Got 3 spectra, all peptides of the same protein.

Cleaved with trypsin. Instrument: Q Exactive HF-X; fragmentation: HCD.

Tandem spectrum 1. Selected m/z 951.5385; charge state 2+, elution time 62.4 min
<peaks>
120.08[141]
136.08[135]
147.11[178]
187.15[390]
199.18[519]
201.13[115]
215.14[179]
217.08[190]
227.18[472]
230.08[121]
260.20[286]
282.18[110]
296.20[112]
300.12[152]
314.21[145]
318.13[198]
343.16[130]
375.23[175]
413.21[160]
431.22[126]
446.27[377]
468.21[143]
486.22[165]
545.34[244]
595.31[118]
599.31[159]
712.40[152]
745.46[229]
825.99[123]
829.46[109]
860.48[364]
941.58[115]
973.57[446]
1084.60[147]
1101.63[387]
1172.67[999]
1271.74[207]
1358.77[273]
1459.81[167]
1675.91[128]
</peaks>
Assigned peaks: 1172.67 [y11], 199.18 [a2], 227.18 [b2], 973.57 [y9], 1101.63 [y10], 446.27 [y4], 860.48 [y8], 260.20 [y2], 1358.77 [y13], 545.34 [y5], 745.46 [y7], 1271.74 [y12], 318.13 [internal SET], 217.08 [internal SE], 147.11 [y1], 375.23 [y3], 1459.81 [y14], 300.12 [internal SET-H2O], 712.40 [b7-H2O], 1084.60 [y10-NH3], 314.21 [b3], 1675.91 [y16], 431.22 [internal LSET], 201.13 [internal LS], 296.20 [b3-H2O], 829.46 [y16-H2O++]
Proposed peptide: ILSETSVAQLDSLVADIK - 99%

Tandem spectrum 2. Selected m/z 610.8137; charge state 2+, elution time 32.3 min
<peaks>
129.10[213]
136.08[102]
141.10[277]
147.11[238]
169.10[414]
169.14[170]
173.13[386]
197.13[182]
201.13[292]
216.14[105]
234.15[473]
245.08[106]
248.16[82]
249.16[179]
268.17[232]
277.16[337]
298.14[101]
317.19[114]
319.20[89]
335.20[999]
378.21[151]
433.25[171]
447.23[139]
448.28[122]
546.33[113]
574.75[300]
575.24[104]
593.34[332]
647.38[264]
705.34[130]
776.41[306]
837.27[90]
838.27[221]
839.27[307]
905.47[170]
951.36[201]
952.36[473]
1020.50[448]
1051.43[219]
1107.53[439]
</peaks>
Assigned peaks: 1020.50 [y9], 1107.53 [y10], 173.13 [a2], 201.13 [b2], 647.38 [y6], 147.11 [y1], 129.10 [y1-H2O], 433.25 [y4], 905.47 [y8], 546.33 [y5], 298.14 [b3-H2O], 319.20 [y3], 248.16 [y2]
Proposed peptide: LSDEETLNATK - 99%

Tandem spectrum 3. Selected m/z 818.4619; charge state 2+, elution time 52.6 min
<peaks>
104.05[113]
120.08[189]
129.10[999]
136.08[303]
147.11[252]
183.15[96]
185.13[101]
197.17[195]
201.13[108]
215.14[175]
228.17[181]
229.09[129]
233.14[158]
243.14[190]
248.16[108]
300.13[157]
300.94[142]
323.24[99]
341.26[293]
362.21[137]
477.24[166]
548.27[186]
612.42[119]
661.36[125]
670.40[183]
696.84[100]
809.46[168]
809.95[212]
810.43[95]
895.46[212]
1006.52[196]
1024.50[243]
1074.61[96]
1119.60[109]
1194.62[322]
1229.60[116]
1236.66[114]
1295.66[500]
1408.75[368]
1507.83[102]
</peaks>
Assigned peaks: 129.10 [y1-H2O], 1295.66 [y12], 1408.75 [y13], 1194.62 [y11], 341.26 [b3], 147.11 [y1], 1024.50 [y9], 895.46 [y8], 809.95 [precursor-NH3++], 243.14 [internal LE], 120.08 [F immonium], 548.27 [y5], 228.17 [b2], 215.14 [internal IT], 809.46 [precursor-H2O++], 477.24 [y4], 362.21 [y3], 661.36 [y6], 612.42 [b6], 248.16 [y2], 1507.83 [y14], 185.13 [internal LA], 323.24 [b3-H2O]
Proposed peptide: KVITGLESFLADNTK - 99%

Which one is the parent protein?
Hydrolase (KII88_04480, A0AB35FYV2, Leuconostoc gelidum).

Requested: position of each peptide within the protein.
ILSETSVAQLDSLVADIK (56-73), LSDEETLNATK (146-156), KVITGLESFLADNTK (162-176).

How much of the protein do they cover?
The sequence coverage is 44 of 283 residues, equal to 16%.